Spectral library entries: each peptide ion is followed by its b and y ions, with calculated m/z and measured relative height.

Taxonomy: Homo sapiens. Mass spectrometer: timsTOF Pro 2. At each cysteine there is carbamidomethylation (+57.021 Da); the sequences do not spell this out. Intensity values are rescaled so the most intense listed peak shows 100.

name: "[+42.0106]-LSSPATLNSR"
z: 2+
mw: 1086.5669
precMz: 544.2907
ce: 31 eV
Mz: [330.1660, 376.1939, 489.2780, 498.2558, 590.3256, 661.3628, 758.4155, 845.4476, 932.4796]
y: [71, 47, 79, 64, 63, 39, 100, 64, 29]
ion: ["b3", "y3", "y4", "b5", "y5", "y6", "y7", "y8", "y9"]

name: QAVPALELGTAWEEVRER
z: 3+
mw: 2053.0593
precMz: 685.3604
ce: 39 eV
Mz: [200.1030, 299.1714, 304.1616, 537.7700, 588.2938, 673.3466, 688.3737, 709.3879, 737.8679, 794.4099, 829.9285, 878.4548, 879.4935, 927.9891, 963.5076, 1003.4955, 1474.7285]
y: [43, 35, 32, 57, 59, 62, 17, 34, 35, 19, 51, 100, 5, 68, 55, 33, 22]
ion: ["b2", "b3", "y2", "y8^2", "y9^2", "y11^2", "y5", "b7", "y12^2", "y13^2", "y14^2", "y15^2", "b9", "y16^2", "y17^2", "y7", "y12"]

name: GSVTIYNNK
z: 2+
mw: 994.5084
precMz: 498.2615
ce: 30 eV
Mz: [345.1768, 375.1987, 538.2620, 651.3461, 735.3672, 752.3937, 849.4101, 851.4622]
y: [62, 48, 67, 100, 61, 53, 44, 37]
ion: ["b4", "y3", "y4", "y5", "b7", "y6", "b8", "y7"]

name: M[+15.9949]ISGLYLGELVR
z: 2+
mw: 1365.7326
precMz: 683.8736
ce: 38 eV
Mz: [261.1267, 348.1588, 573.3355, 681.3276, 686.4196, 849.4829, 962.5670, 980.4758, 1019.5884, 1106.6205]
y: [76, 96, 58, 43, 67, 64, 100, 82, 46, 52]
ion: ["b2", "b3", "y5", "b6", "y6", "y7", "y8", "b9", "y9", "y10"]

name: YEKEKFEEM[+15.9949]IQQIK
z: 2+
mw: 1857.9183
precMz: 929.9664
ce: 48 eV
Mz: [388.2554, 516.3140, 550.2507, 629.3981, 678.3457, 776.4335, 825.4141, 905.4761, 954.4567, 1034.5187, 1083.4993, 1181.5870, 1230.5347, 1309.6820, 1343.6188, 1471.6774, 1566.8196]
y: [84, 13, 70, 87, 81, 66, 82, 58, 81, 40, 55, 71, 96, 87, 77, 45, 100]
ion: ["y3", "y4", "b4", "y5", "b5", "y6", "b6", "y7", "b7", "y8", "b8", "y9", "b9", "y10", "b10", "b11", "y12"]

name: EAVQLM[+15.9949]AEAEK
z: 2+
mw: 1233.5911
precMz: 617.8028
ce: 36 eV
Mz: [201.0870, 300.1554, 347.1925, 428.2140, 476.2351, 541.2980, 547.2722, 688.3334, 694.3076, 807.3917, 888.4131, 935.4503, 1034.5187, 1105.5558]
y: [53, 58, 46, 46, 57, 22, 100, 19, 43, 98, 20, 53, 31, 32]
ion: ["b2", "b3", "y3", "b4", "y4", "b5", "y5", "b6", "y6", "y7", "b8", "y8", "y9", "y10"]

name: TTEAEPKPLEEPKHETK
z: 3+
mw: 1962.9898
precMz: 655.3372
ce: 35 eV
Mz: [377.2031, 484.2584, 514.2620, 604.3195, 668.3670, 716.8934, 739.4097, 781.4147, 816.9332, 881.4545, 997.4949, 1110.5790, 1207.6317, 1450.7424]
y: [52, 52, 19, 37, 63, 67, 55, 60, 100, 76, 6, 43, 55, 43]
ion: ["y3", "b9^2", "y4", "y10^2", "y11^2", "y12^2", "y6", "y13^2", "y14^2", "y15^2", "y8", "y9", "y10", "b13"]

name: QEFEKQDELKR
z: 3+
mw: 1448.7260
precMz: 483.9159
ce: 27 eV
Mz: [405.1768, 416.2980, 458.7642, 523.2855, 545.3406, 596.8196, 660.3675, 662.3144, 788.4261, 1045.5636]
y: [44, 53, 61, 76, 42, 100, 98, 14, 40, 32]
ion: ["b3", "y3", "y7^2", "y8^2", "y4", "y9^2", "y5", "b5", "y6", "y8"]